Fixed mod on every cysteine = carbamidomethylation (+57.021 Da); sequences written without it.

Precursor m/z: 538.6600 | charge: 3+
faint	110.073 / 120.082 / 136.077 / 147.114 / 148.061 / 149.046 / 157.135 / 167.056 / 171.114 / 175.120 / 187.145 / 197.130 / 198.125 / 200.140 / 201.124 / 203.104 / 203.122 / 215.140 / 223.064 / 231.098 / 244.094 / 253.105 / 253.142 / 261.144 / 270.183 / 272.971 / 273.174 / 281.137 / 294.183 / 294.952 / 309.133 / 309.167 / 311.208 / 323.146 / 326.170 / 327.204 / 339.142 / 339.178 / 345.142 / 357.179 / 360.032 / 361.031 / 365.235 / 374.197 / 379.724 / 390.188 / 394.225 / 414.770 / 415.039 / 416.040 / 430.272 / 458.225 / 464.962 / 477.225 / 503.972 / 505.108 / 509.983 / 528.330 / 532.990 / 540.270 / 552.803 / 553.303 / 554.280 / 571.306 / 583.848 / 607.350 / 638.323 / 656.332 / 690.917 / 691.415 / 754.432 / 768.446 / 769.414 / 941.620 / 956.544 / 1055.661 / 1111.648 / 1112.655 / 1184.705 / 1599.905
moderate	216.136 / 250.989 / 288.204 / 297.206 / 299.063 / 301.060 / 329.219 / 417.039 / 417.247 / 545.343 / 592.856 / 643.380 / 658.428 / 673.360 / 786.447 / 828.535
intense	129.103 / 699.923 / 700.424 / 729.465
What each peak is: int VA (171.114), y1+ (175.120), int LT-CO (187.145), int LT-H2O (197.130), b2-H2O+ (198.125), int TE-CO (203.104), int LT (215.140), b2+ (216.136), int TE (231.098), int EN (244.094), y4++ (273.174), y2+ (288.204), b3-H2O+ (311.208), int NLV (327.204), b3+ (329.219), int TEN (345.142), int ENL (357.179), y6++ (365.235), y7++ (414.770), y3+ (417.247), b4+ (430.272), int LTEN (458.225), y9++ (528.330), prec-NH3+++ (532.990), y4+ (545.343), y10-H2O++ (583.848), y10++ (592.856), y11++ (643.380), b6-NH3+ (656.332), y5+ (658.428), b6+ (673.360), y12-H2O++ (690.917), y12-NH3++ (691.415), y12++ (699.923), y12++ isotope (700.424), y6+ (729.465), b7-NH3+ (769.414), b7+ (786.447), y7+ (828.535), y8+ (941.620), b9+ (956.544), y9+ (1055.661), y10+ (1184.705)
Candidate sequences: {"SKLTENLVALKEIR": 0.99}
Formula: C71H128N20O22
Calculated mass: 1612.9512 Da
Mass error: +4.3 ppm
Explained intensity: 60%
Bond coverage: 12 of 13
Order taken from the database: S1-K2

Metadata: Taxonomy: Homo sapiens. Peptides were produced with trypsin as the protease. MS/MS fragmentation: HCD.